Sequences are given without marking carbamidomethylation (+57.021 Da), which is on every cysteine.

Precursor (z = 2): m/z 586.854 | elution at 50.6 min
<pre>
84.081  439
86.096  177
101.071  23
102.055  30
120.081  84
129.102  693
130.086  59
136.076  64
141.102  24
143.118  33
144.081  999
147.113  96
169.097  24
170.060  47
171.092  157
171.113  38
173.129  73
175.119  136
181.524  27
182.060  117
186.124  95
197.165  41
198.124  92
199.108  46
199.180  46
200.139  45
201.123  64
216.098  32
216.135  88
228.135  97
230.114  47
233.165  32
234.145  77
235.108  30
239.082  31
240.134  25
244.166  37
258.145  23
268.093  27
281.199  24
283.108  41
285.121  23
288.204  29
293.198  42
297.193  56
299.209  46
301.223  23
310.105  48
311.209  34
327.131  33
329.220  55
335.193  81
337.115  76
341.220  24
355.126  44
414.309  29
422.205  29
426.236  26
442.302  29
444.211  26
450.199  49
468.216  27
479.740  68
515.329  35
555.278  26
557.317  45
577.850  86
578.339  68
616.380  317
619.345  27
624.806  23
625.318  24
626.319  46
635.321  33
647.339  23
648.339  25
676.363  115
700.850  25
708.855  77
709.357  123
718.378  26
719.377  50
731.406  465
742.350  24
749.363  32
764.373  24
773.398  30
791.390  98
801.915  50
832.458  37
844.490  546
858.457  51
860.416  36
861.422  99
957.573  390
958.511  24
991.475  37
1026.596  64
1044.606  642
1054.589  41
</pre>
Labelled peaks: y1 (175.119), y2 (288.204), y4 (515.329), y5 (616.380), y6 (731.406), y7 (844.490), y8 (957.573), y9 (1044.606), b2 (216.135), b3 (329.220), b4 (442.302), y9-H2O (1026.596), b2-H2O (198.124), b2-NH3 (199.108), b3-H2O (311.209), a3 (301.223), a4 (414.309), p-H2O++ (577.850), p-NH3++ (578.339), internal NII (341.220), internal IDTN (444.211), immonium K-NH3 (84.081), immonium L/I (86.096)
Sequence: KSIIDTNIIR, probability 99%
Modifications: none
Matched intensity: 42%
Backbone bonds with an ion: 8 of 9
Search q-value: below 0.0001
Neutral mass: 1171.693 Da

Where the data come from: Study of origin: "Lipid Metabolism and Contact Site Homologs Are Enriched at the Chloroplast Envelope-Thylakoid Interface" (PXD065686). Origin (species): Lathyrus oleraceus. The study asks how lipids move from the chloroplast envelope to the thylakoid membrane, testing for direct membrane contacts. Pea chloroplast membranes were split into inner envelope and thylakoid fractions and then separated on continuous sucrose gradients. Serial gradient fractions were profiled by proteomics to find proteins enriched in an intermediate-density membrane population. Conditions of this sample: material: chloroplast membrane fraction; extract: sucrose gradient membrane fraction, in-gel tryptic digest. The enzyme used for digestion was trypsin. Instrument = Orbitrap Eclipse.